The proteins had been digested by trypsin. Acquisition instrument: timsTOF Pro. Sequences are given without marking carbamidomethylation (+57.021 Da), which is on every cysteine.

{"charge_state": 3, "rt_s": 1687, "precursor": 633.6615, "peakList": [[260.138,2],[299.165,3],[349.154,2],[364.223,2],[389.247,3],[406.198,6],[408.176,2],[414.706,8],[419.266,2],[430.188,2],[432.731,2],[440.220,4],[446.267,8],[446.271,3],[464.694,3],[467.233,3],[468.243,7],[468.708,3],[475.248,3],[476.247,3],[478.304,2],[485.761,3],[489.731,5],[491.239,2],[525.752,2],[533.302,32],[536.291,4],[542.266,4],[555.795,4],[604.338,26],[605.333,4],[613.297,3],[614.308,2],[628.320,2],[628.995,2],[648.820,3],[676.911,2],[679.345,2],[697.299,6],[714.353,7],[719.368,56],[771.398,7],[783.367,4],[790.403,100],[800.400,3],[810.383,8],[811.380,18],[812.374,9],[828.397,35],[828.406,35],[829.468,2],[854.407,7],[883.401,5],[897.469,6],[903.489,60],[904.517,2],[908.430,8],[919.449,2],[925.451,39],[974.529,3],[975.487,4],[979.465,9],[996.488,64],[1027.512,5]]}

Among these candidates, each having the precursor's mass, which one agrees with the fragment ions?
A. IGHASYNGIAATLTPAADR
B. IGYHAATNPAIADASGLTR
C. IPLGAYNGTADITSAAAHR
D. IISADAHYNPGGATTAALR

It is B, IGYHAATNPAIADASGLTR. Matched fragment ions of the b and y series: 0 for A, 16 for B, 0 for C and 0 for D.

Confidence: 99%
Assigned peaks: y3 at 389.247, b8++ at 414.706, y4 at 446.271, PAIAD internal at 468.243, y5 at 533.302, y11++ at 536.291, b5 at 542.266, y6 at 604.338, y14++ at 679.345, b7 at 714.353, y7 at 719.368, y8 at 790.403, a8 at 800.400, b8-H2O at 810.383, b8-NH3 at 811.380, b8 at 828.397, b18-NH3++ at 854.407, y9 at 903.489, b9-NH3 at 908.430, b9 at 925.451, y10 at 974.529, b10-NH3 at 979.465, b10 at 996.488